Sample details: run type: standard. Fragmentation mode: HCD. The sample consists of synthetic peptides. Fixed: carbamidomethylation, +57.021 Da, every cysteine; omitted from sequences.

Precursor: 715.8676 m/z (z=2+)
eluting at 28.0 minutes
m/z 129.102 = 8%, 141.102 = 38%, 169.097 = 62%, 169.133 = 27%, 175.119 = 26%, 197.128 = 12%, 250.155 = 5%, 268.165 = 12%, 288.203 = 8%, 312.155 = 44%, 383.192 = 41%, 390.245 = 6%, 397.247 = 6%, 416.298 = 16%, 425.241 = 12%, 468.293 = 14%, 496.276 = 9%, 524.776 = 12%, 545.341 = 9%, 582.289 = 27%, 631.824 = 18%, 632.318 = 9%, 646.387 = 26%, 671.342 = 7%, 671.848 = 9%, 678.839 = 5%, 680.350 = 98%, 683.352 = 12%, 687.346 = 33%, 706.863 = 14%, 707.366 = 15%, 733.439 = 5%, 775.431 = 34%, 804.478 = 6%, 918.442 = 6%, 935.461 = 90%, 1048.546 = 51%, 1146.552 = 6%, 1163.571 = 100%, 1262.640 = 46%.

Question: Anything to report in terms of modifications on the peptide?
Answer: No reportable modification.

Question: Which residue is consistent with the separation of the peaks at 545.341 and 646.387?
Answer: The spacing comes out at 101.046. That corresponds to threonine (T), residue mass 101.048.

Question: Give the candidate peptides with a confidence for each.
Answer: APVDLCETEKLR
Estimated probability: 0.99
Close rivals: none found

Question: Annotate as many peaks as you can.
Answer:
  141.102 a(2)
  169.097 b(2)
  169.133 int PV-CO
  175.119 y(1)
  197.128 int PV
  250.155 b(3)-H2O
  268.165 b(3)
  288.203 y(2)
  312.155 int PVD
  383.192 b(4)
  416.298 y(3)
  425.241 int PVDL
  496.276 b(5)
  524.776 y(8) 2+
  545.341 y(4)
  582.289 y(9) 2+
  631.824 y(10) 2+
  646.387 y(5)
  671.342 y(11)-H2O 2+
  671.848 y(11)-H2O 2+ M+1
  680.350 y(11) 2+
  706.863 p-H2O 2+
  707.366 p-H2O 2+ M+1
  775.431 y(6)
  918.442 y(7)-NH3
  935.461 y(7)
  1048.546 y(8)
  1146.552 y(9)-NH3
  1163.571 y(9)
  1262.640 y(10)

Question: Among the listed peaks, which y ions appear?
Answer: y1, y2, y3, y4, y5, y6, y7, y8, y9, y10 and y11.

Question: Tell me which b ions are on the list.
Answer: b2, b3, b4 and b5.

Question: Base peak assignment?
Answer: It is y(9) at m/z 1163.571: the last 9 residues (DLCETEKLR), charge 1+.